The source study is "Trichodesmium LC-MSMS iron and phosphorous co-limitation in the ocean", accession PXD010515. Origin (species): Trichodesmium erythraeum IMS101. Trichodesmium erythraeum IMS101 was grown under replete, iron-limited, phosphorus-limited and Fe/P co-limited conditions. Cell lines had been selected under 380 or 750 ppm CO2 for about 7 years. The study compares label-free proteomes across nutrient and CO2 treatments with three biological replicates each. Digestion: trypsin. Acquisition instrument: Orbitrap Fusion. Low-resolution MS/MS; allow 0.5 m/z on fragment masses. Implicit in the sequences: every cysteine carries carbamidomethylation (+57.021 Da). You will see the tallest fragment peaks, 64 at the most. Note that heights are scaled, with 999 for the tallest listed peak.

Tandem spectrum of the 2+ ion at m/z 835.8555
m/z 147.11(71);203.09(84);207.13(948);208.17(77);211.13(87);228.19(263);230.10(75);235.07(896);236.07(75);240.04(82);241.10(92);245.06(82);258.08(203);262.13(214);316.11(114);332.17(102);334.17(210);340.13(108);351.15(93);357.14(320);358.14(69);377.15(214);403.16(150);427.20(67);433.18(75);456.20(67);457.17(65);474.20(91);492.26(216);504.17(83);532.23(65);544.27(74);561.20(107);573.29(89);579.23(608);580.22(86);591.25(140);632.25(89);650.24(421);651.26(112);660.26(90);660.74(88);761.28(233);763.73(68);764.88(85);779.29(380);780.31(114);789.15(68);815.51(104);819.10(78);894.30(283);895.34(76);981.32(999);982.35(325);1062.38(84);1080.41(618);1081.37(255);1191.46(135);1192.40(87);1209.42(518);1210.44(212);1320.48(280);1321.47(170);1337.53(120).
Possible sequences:
* SFVQEVSDEASDDDK (99%)
Elemental formula: C68H103N17O32; Intensity explained: 76%; Protein: Protochlorophyllide reductase (Tery_0109, Q11A66); Protein's organism: Trichodesmium erythraeum; Neutral mass: 1669.696 Da
Fragment matches: y1 (147.11), a2 (207.13), b2 (235.07), y2-17 (245.06), y2 (262.13), b3-18 (316.11), b3 (334.17), y3 (377.15), y4-18 (474.20), y4 (492.26), y5-18 (561.20), b5-18 (573.29), y5 (579.23), y5 M+1 (580.22), b5 (591.25), y6-18 (632.25), y6 (650.24), y6 M+1 (651.26), y12-18(2+) (660.26), y7-18 (761.28), y7 (779.29), y7 M+1 (780.31), y8 (894.30), y8 M+1 (895.34), y9 (981.32), y9 M+1 (982.35), y10-18 (1062.38), y10 (1080.41), y10 M+1 (1081.37), y11-18 (1191.46), y11 (1209.42), y11 M+1 (1210.44), y12-17 (1320.48), y12-17 M+1 (1321.47), y12 (1337.53)